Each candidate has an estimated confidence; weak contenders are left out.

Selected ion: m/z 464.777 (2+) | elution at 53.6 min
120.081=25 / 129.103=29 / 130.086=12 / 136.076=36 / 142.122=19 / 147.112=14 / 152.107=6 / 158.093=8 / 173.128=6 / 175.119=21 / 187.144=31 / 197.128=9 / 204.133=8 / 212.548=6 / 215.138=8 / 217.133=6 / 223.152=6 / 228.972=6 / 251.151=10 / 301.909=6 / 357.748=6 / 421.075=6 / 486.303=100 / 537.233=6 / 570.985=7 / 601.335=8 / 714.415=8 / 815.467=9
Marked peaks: 175.119 = y1 +R | 486.303 = y4 +PIT | 601.335 = y5 +D | 714.415 = y6 +I | 815.467 = y7 +T | 215.138 = b2 +IT | 158.093 = y1-NH3 | 197.128 = b2-H2O | 187.144 = a2
Peptide: ITIDPITR
Reliability: 0.99
Modifications: none; Monoisotopic mass: 927.5389 Da; Bond coverage: 5 of 7; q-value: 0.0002; Source protein: hydrogenase (acceptor) (hybC, B4F2X0); Protein positions: 5-12; Protein's organism: Proteus mirabilis; Stretches of unproven order: P5-T7

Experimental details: Organisms in this study: Candida albicans and Proteus mirabilis HI4320. Proteins were digested with trypsin. Data were collected on Q Exactive HF.